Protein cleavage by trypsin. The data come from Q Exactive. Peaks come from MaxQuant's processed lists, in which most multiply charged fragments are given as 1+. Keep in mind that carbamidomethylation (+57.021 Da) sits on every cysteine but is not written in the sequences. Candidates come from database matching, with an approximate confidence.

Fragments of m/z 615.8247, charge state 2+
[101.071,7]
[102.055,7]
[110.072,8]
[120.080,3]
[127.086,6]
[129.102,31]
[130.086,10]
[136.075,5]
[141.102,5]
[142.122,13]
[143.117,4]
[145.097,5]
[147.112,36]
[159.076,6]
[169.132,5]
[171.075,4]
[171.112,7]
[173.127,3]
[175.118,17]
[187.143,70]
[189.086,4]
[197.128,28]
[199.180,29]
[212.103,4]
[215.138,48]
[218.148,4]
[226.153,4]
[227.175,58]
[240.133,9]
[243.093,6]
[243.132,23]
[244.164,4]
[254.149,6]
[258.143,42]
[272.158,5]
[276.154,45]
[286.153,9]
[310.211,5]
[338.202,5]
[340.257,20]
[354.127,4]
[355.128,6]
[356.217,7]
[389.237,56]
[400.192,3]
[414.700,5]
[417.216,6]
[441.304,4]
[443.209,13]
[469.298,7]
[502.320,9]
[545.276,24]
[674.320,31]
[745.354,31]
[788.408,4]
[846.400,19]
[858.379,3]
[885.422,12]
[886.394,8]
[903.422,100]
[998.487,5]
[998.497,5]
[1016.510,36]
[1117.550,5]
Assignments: y1 at 175.118, y3 at 417.216, y4 at 545.276, y5 at 674.320, y6 at 745.354, y7 at 846.400, y8 at 903.422, y9 at 1016.510, y10 at 1117.550, b2 at 215.138, y2-NH3 at 286.153, y3-NH3 at 400.192, y7-H2O^2 at 414.700, y8-H2O at 885.422, y8-NH3 at 886.394, y8-H2O^2 at 443.209, y9-H2O at 998.497, b2-H2O at 197.128, b3-H2O at 310.211, a2 at 187.143, internal IG-CO at 143.117, internal GT at 159.076, internal IG at 171.112, internal TIG-H2O at 254.149, internal TIG at 272.158, Imm-Q at 101.071, Imm-E at 102.055
Putative peptide: ITIGTAEQNQR
Confidence: 99%
Formula: C50H87N17O19
Theoretical neutral mass: 1229.6364 Da
Precursor error: -1.3 ppm